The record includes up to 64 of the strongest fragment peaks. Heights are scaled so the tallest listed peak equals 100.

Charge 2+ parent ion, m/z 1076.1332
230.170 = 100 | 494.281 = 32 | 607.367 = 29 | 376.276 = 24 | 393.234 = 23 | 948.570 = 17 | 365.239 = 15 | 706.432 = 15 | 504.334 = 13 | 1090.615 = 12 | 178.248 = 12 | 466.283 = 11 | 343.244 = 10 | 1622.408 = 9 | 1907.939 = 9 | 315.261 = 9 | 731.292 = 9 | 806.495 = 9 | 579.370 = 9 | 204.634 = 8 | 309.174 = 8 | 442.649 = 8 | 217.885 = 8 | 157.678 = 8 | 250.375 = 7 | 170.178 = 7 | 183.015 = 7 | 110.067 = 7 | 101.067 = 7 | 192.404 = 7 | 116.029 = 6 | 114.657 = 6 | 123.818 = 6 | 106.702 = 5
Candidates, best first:
1) [TMT6plex]-YTIVQQQIPSFLQK[TMT6plex], 99%
Mods: a TMT 6/10/11-plex tag on the N-terminus and a TMT 6/10/11-plex tag on K14 | Chemical formula: C95[13C]8H165N21[15N]2O26 | Monoisotopic mass: 2150.2505 Da | Bonds covered: 8 of 13 | Organism: Homo sapiens | Neutral mass: 2150.252 Da
Ions assigned: 230.17 whole tag; 365.24 a1; 376.28 y1; 393.23 b1; 466.28 a2; 494.28 b2; 504.33 y2; 579.37 a3; 607.37 b3; 706.43 b4; 948.57 y6; 1090.62 b7

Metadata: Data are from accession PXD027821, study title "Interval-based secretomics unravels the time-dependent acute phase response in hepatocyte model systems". Source species: Homo sapiens. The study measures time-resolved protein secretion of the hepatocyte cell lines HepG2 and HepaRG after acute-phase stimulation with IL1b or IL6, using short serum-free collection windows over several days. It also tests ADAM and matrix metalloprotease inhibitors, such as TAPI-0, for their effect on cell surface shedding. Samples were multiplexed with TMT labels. Sample conditions: material: secretome (cell culture supernatant). Enzyme: trypsin. The instrument in this experiment was Q Exactive.